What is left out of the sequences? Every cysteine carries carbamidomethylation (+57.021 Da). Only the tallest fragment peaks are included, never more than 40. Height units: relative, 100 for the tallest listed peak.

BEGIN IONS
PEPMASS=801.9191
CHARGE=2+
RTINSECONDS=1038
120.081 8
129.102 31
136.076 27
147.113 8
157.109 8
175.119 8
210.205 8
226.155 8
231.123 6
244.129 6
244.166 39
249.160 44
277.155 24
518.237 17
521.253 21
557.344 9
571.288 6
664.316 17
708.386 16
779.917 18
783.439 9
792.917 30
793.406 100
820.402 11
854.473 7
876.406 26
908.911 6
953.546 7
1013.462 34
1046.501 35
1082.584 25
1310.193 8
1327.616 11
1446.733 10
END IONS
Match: RISTVPEAVEMQSR (confidence 0.99)
Elemental formula: C66H115N21O23S
Mass error: +2.6 ppm
Intensity explained: 43%
Cleavages seen: 7 of 13
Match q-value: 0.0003
Assignments: 793.41 parent-NH3 2+ | 1046.50 y9 | 792.92 parent-H2O 2+ | 1082.58 b10 | 521.25 y4 | 820.40 y7 | 1446.73 y13 | 557.34 b5 | 783.44 b7 | 175.12 y1 | 157.11 y1-H2O | 953.55 b9 | 854.47 b8

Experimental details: The proteins had been digested by trypsin. The mass spectrometer used was Q Exactive, with HCD as the fragmentation method.